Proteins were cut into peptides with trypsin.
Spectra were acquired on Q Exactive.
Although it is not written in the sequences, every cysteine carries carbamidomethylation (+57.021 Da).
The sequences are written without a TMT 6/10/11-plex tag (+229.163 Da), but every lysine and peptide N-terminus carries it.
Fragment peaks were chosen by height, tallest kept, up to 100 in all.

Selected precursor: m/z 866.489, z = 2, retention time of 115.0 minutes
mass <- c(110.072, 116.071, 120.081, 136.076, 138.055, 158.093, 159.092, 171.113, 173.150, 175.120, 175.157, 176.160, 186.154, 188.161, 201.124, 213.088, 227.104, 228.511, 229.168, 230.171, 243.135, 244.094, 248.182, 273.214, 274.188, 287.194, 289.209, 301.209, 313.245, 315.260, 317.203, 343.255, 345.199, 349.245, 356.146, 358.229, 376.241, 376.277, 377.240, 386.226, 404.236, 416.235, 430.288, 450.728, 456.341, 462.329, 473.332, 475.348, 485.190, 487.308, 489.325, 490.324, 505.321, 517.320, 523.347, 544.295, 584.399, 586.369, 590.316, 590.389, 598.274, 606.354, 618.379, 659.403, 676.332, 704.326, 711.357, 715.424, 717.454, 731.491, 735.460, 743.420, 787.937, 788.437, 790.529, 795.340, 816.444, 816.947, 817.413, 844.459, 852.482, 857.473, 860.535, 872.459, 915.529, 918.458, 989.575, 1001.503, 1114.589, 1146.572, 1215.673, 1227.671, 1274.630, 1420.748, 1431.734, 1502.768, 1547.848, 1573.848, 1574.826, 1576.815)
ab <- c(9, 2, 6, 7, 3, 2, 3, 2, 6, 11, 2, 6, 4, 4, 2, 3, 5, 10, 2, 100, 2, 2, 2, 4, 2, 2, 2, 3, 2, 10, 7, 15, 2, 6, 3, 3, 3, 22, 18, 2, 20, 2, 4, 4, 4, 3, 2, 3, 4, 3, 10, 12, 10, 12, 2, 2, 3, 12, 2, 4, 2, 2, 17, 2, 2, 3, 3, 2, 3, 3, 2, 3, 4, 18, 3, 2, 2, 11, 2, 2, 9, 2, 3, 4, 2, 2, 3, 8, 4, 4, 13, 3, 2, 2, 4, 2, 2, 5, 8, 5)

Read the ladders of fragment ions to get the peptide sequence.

Precursor neutral mass is 1730.963 Da (m/z 866.489, charge state 2+).

Stepping through the y ions from the C-terminus, beginning from water plus a proton (19.018):
y1 376.277: +357.259 = K(+229.16)
y2 505.321: +129.044 = E
y4 731.491: +226.170 = a mass that would fit L/I + L/I
y5 860.535: +129.044 = E
y6 989.575: +129.040 = E
y8 1215.673: +226.098 = a gap that may be E + P (this step gives no order)
Spacing between the final y ion and MH+: 516.30 = a gap that may be M + R, or T + W, after taking off the terminal +229.16 (this step gives no order)

b series read N-terminus first; origin at a proton (1.007):
b1 317.203: +316.196 = S with the terminal +229.16
b2 404.236: +87.033 = S
b3 517.320: +113.084 = L/I
b5 743.420: +226.100 = a gap that may be E + P (this step gives no order)
b6 872.459: +129.039 = E
b7 1001.503: +129.044 = E
b8 1114.589: +113.086 = L/I
b9 1227.671: +113.082 = L/I
Beyond the last b ion, up to the whole peptide (MH+, less water): 486.29 = a gap that may be E + K(+229.16) (this step gives no order)

Partial sequence: SSL[226.100 Da]EELLEK. Any L could be I.

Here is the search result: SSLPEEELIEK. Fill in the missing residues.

PE accounts for the 226.100 gap (calc. 226.095).
Total: 1730.971 Da calculated, 1730.963 Da from the precursor.

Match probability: 0.99
Ion assignments:
230.171 whole tag
289.209 a1
317.203 b1
356.146 PEE internal
376.241 a2
376.277 y1
386.226 b2-H2O
404.236 b2
485.190 PEEE internal
487.308 y2-H2O
489.325 a3
505.321 y2
517.320 b3
598.274 PEEEL internal
711.357 PEEELI internal
715.424 a5
731.491 y4
743.420 b5
860.535 y5
872.459 b6
989.575 y6
1001.503 b7
1114.589 b8
1215.673 y8
1227.671 b9